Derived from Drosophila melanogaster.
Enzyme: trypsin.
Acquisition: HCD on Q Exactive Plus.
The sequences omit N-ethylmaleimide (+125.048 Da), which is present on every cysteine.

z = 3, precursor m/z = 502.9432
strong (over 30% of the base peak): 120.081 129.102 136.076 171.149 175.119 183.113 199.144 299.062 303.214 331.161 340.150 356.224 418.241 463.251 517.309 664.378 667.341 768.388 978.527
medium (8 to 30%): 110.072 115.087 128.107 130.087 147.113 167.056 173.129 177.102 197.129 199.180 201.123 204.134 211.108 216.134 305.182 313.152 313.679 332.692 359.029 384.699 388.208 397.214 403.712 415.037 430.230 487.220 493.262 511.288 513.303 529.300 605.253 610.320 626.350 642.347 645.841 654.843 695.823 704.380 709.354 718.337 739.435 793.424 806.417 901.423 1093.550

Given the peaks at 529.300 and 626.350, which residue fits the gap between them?
The spacing comes out at 97.050. That corresponds to proline (P), residue mass 97.053.

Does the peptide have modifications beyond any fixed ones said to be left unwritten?
No.

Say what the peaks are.
  120.081 immonium F
  129.102 y1-H2O
  130.087 y1-NH3
  147.113 y1
  171.149 a2
  199.144 b2
  204.134 y2
  216.134 internal SK
  305.182 y3
  313.152 internal SKD-H2O
  313.679 b6 2+
  331.161 internal SKD
  384.699 y8 2+
  430.230 internal VSKD
  463.251 y5
  511.288 b5-H2O
  529.300 b5
  610.320 y6
  626.350 b6
  645.841 y13-H2O 2+
  654.843 y13 2+
  667.341 y7
  704.380 y14 2+
  739.435 b7
  768.388 y8
  978.527 y10
  1093.550 y11

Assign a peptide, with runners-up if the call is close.
VVSKDPITGFGTTGK
Posterior probability: 99%

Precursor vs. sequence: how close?
The expected m/z is 502.9436, making the error -0.8 ppm.